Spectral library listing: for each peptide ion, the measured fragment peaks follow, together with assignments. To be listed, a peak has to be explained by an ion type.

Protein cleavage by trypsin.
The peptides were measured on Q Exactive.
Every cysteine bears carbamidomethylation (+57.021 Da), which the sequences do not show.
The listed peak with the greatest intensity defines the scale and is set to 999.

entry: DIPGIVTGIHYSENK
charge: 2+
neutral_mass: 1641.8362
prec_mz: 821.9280
data:
  110.072: 195  # Imm-H
  127.087: 70  # internal-PG-CO
  129.103: 400  # y1-H2O
  130.086: 70  # y1-NH3
  136.076: 136  # Imm-Y
  143.118: 60  # internal-GI-CO
  147.113: 114  # y1
  155.082: 999  # internal-PG
  171.113: 65  # internal-GI
  201.124: 524  # a2
  213.159: 25  # internal-IV
  229.118: 55  # b2
  240.136: 46  # internal-VTG-H2O
  244.093: 23  # internal-EN
  244.129: 40  # y2-NH3
  258.145: 71  # internal-VTG
  261.156: 116  # y2
  268.166: 689  # internal-IPG
  301.130: 83  # internal-HY
  308.172: 41  # internal-GIH
  367.233: 117  # internal-PGIV
  372.188: 27  # y3-H2O
  383.193: 67  # b4
  409.219: 29  # internal-TGIH
  477.232: 167  # y4
  640.296: 210  # y5
  659.340: 40  # y12^2
  759.346: 23  # y6-H2O
  760.329: 40  # y6-NH3
  777.357: 295  # y6
  947.458: 185  # y8
  1030.494: 41  # y9-H2O
  1048.508: 259  # y9
  1147.580: 212  # y10
  1317.661: 36  # y12
  1414.724: 133  # y13
Match confidence: confident, 99%

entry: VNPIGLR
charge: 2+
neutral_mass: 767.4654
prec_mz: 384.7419
data:
  112.088: 20  # Imm-R-NH3
  143.118: 119  # internal-IG-CO
  158.093: 82  # y1-NH3
  171.113: 52  # internal-IG
  175.120: 252  # y1
  183.150: 324  # internal-PI-CO
  186.124: 69  # a2
  197.093: 141  # b2-NH3
  211.145: 73  # internal-PI
  214.119: 101  # b2
  268.166: 92  # internal-PIG
  271.177: 18  # y2-NH3
  288.203: 33  # y2
  311.171: 53  # b3
  328.199: 81  # y3-NH3
  345.226: 404  # y3
  441.283: 34  # y4-NH3
  458.310: 351  # y4
  538.340: 79  # y5-NH3
  555.363: 999  # y5
  669.404: 89  # y6
Match confidence: confident, 99%

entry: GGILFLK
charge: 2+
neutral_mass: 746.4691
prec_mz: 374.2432
data:
  101.108: 18  # Imm-K
  115.051: 188  # b2
  120.082: 634  # Imm-F
  129.103: 563  # y1-H2O
  130.087: 556  # y1-NH3
  143.118: 455  # internal-GI-CO
  147.113: 998  # y1
  171.113: 68  # internal-GI
  199.181: 113  # internal-IL-CO
  200.139: 53  # a3
  227.176: 148  # internal-IL
  228.135: 202  # b3
  233.165: 999  # internal-LF-CO
  242.187: 114  # y2-H2O
  243.169: 21  # y2-NH3
  260.198: 870  # y2
  261.160: 753  # internal-LF
  284.196: 17  # internal-GIL
  407.266: 513  # y3
  520.349: 756  # y4
  633.434: 26  # y5
Match confidence: confident, 99%

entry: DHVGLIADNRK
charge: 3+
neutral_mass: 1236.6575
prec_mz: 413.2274
data:
  110.070: 227  # Imm-H
  129.102: 148  # y1-H2O
  147.113: 53  # y1
  225.098: 154  # a2
  235.082: 93  # b2-H2O
  253.093: 999  # b2
  352.161: 204  # b3
  409.183: 783  # b4
  417.257: 676  # y3
  494.270: 240  # a5
  522.269: 525  # b5
  532.282: 325  # y4
  586.294: 68  # y5-NH3
  603.319: 878  # y5
Match confidence: confident, 99%